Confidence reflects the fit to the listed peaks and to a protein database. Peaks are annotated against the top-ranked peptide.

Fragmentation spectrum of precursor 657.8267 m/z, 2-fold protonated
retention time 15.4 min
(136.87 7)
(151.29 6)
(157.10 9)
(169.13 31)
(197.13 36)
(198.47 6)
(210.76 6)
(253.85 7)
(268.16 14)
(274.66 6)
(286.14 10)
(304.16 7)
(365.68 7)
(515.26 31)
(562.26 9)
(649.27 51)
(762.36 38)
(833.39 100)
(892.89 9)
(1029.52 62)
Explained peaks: 304.16: y2 +ER, 562.26: y4 +EE, 649.27: y5 +S, 762.36: y6 +L, 833.39: y7 +A, 1029.52: y9 +PV, 515.26: y9++, 157.10: b2 +VG, 286.14: b3 +E, 169.13: int. PV-CO, 197.13: int. PV, 268.16: int. PVA
Possible peptides: {"VGEPVALSEEER": 0.99}
Modifications: none
Theoretical neutral mass: 1313.6463 Da
Error: -5.7 ppm
Share of listed intensity explained: 88%
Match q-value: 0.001
Protein's organism: Mus musculus
Precursor neutral mass: 1313.639 Da
Residues whose order the peaks leave open: V1-G2, P4-V5, E11-R12

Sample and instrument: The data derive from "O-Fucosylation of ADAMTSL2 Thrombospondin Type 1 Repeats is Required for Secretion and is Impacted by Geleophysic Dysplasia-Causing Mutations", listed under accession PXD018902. The sample derives from Mus musculus. Recorded for this sample: strain: HEK293T (expression host); material: purified recombinant ADAMTSL2-Myc-6xHis protein. Digestion was done with trypsin. Spectra were acquired by HCD fragmentation; the instrument was Q Exactive.